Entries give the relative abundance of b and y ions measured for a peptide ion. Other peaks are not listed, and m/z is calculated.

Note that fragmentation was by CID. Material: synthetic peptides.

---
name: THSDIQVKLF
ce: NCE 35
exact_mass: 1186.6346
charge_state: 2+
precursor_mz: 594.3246
mz_values: [511.785, 781.384, 949.535, 554.257, 909.479, 239.114, 455.243, 407.265, 277.632, 682.315, 279.170, 441.173, 543.801, 506.334, 391.196, 747.476, 862.503, 326.146, 634.392, 1022.563]
intensity_values: [100, 61, 55, 49, 45, 35, 29, 23, 22, 17, 16, 12, 12, 10, 9, 9, 9, 6, 6, 3]
ion: ["b9^2", "b7", "y8", "b5", "b8", "b2", "b8^2", "y3", "b5^2", "b6", "y2", "b4", "y9^2", "y4", "b7^2", "y6", "y7", "b3", "y5", "b9"]

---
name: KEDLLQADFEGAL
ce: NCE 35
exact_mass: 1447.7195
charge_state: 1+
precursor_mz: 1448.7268
mz_values: [1317.632, 1189.573, 913.463, 1060.531, 1246.595, 798.436, 727.398, 599.340, 1076.562, 850.394, 963.478, 1320.632, 486.256, 1191.589]
intensity_values: [100, 70, 46, 24, 17, 16, 13, 6, 5, 4, 3, 2, 1, 1]
ion: ["b12", "b10", "b8", "b9", "b11", "b7", "b6", "b5", "y10", "y8", "y9", "y12", "b4", "y11"]

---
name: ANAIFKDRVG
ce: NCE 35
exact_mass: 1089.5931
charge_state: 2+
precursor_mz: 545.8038
mz_values: [721.399, 453.264, 574.331, 257.124, 508.288, 446.236, 458.754, 834.483, 186.087, 517.277, 417.745, 510.285, 760.399, 331.209, 905.520, 361.203, 370.208, 287.669, 916.500]
intensity_values: [100, 36, 33, 32, 27, 26, 26, 22, 16, 14, 13, 13, 13, 12, 9, 8, 8, 2, 1]
ion: ["y6", "y8^2", "y5", "b3", "b9^2", "y4", "b8^2", "y7", "b2", "b5", "y7^2", "y9^2", "b7", "y3", "y8", "y6^2", "b4", "y5^2", "b8"]

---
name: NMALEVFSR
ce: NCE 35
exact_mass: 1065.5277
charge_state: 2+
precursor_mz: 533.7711
mz_values: [821.452, 750.414, 637.330, 317.128, 375.711, 246.091, 508.288, 805.391, 430.212, 409.219, 658.323, 476.750, 559.254, 262.151, 175.119, 892.423, 319.169, 411.229, 952.492]
intensity_values: [100, 74, 64, 50, 46, 37, 34, 31, 28, 27, 16, 12, 12, 11, 10, 6, 2, 2, 1]
ion: ["y7", "y6", "y5", "b3", "y6^2", "b2", "y4", "b7", "b4", "y3", "b6", "y8^2", "b5", "y2", "y1", "b8", "y5^2", "y7^2", "y8"]

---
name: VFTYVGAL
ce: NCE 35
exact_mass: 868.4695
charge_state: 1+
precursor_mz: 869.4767
mz_values: [738.382, 610.324, 511.255, 667.345, 522.292, 623.340, 359.229, 348.192]
intensity_values: [100, 55, 18, 18, 10, 10, 5, 3]
ion: ["b7", "b5", "b4", "b6", "y5", "y6", "y4", "b3"]

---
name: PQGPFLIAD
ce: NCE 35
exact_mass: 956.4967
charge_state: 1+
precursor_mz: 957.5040
mz_values: [753.429, 824.466, 640.345, 732.393, 527.261, 675.371, 578.318, 860.451, 283.140, 431.250]
intensity_values: [100, 74, 51, 27, 11, 11, 8, 3, 1, 1]
ion: ["b7", "b8", "b6", "y7", "b5", "y6", "y5", "y8", "b3", "y4"]

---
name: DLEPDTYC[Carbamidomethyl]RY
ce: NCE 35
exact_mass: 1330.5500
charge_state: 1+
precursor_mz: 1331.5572
mz_values: [1216.530, 762.324, 974.404, 1150.483, 661.276, 671.288, 1103.446]
intensity_values: [100, 71, 66, 7, 2, 2, 2]
ion: ["y9", "y5", "y7", "b9", "y4", "b6", "y8"]

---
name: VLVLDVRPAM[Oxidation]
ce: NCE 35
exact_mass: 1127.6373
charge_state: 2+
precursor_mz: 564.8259
mz_values: [704.340, 916.492, 817.424, 795.509, 213.160, 458.750, 490.244, 312.228, 334.143, 589.313, 540.339, 425.312, 639.408, 515.292, 963.599, 409.215, 398.258, 166.053, 237.090, 482.303, 1029.576]
intensity_values: [100, 100, 97, 68, 52, 51, 48, 43, 42, 40, 26, 23, 22, 8, 5, 4, 3, 2, 2, 2, 2]
ion: ["y6", "y8", "y7", "b7", "b2", "y8^2", "y4", "b3", "y3", "y5", "b5", "b4", "b6", "y9^2", "b9", "y7^2", "b7^2", "y1", "y2", "b9^2", "y9"]

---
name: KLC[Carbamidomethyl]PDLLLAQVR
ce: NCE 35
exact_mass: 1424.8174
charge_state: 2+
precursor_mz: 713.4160
mz_values: [1024.586, 592.826, 1184.646, 812.535, 649.368, 586.367, 614.297, 699.451, 402.217, 473.283, 1297.730, 840.465, 927.562, 953.549, 1251.713, 512.811, 274.187, 626.360, 1152.645, 242.186, 364.194, 420.736, 477.278, 727.381, 464.285, 576.826]
intensity_values: [100, 38, 34, 30, 26, 25, 21, 21, 18, 16, 16, 8, 8, 7, 7, 6, 5, 5, 4, 3, 3, 3, 3, 3, 2, 2]
ion: ["b9", "y10^2", "y10", "y7", "y11^2", "y5", "b5", "y6", "b3", "y4", "y11", "b7", "y8", "b8", "b11", "y9^2", "y2", "b11^2", "b10", "b2", "b6^2", "b7^2", "b8^2", "b6", "y8^2", "b10^2"]

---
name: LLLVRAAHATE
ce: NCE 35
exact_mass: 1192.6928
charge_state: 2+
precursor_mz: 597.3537
mz_values: [523.827, 473.303, 437.785, 874.562, 737.503, 484.270, 457.204, 945.599, 967.532, 854.448, 439.328, 755.379, 340.259, 540.812, 227.175, 249.108, 528.241, 666.466, 320.145, 369.255, 427.728]
intensity_values: [100, 93, 73, 46, 44, 42, 22, 22, 19, 18, 14, 14, 11, 11, 8, 6, 6, 6, 4, 2, 2]
ion: ["b10^2", "b9^2", "b8^2", "b8", "b7", "y9^2", "y4", "b9", "y9", "y8", "b4", "y7", "b3", "y10^2", "b2", "y2", "y5", "b6", "y3", "b7^2", "y8^2"]

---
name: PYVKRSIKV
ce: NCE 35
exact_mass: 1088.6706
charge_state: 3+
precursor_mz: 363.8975
mz_values: [496.816, 486.803, 415.285, 261.123, 488.287, 422.756, 118.086, 322.698, 446.297, 246.181, 730.493]
intensity_values: [100, 71, 46, 13, 7, 5, 3, 3, 3, 2, 2]
ion: ["y8^2", "b8^2", "y7^2", "b2", "b4", "b7^2", "y1", "b5^2", "y4", "y2", "y6"]